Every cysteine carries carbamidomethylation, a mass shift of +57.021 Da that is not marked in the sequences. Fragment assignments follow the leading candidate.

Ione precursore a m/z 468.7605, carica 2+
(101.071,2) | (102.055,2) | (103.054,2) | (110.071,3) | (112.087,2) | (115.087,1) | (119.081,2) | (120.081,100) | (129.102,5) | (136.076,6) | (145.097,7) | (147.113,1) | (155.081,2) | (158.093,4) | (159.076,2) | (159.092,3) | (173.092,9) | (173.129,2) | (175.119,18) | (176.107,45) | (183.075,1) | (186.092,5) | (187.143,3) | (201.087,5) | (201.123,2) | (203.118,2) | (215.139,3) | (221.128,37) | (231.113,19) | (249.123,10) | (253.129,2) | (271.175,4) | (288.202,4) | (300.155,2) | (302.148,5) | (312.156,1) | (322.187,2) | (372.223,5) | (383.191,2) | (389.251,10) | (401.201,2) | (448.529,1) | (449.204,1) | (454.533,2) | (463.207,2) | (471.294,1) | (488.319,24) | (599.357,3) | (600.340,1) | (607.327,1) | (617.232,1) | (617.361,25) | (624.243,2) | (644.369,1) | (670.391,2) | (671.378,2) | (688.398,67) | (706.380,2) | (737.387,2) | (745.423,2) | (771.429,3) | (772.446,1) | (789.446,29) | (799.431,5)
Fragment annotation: y1 +R 175.119, y2 +L 288.202, y3 +T 389.251, y4 +V 488.319, y5 +E 617.361, y6 +A 688.398, y7 +T 789.446, b2 +FT 249.123, b4 +AE 449.204, y1-NH3 158.093, y2-NH3 271.175, y3-NH3 372.223, y4-NH3 471.294, y5-NH3 600.340, y6-H2O 670.391, y6-NH3 671.378, y7-H2O 771.429, b2-H2O 231.113, b3-H2O 302.148, a2 221.128, int(TA-CO) 145.097, int(TA-H2O) 155.081, int(TA) 173.092, int(VT-CO) 173.129, int(AE-H2O) 183.075, int(TL-CO) 187.143, int(AE) 201.087, int(VT) 201.123, int(TL) 215.139, int(AEV) 300.155, int(TAEV) 401.201, immonium E 102.055, immonium R-NH3 112.087, immonium F 120.081
Suggested sequence: FTAEVTLR
Estimated confidence: 0.99
Formula: C42H69N11O13; Intensity explained: 79%; Bond coverage: 7 of 7; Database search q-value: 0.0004; Taxon: Cupriavidus metallidurans; Cleavage: one end was not made by the enzyme; Stretches of unproven order: none

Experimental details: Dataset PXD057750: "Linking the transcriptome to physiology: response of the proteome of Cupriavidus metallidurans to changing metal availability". Species: Cupriavidus metallidurans CH34. Sample details: medium: Tris-buffered mineral salt medium with sodium gluconate. Peptides were produced with trypsin as the protease. Fragmentation was carried out by HCD, with Orbitrap Exploris 480 as the instrument.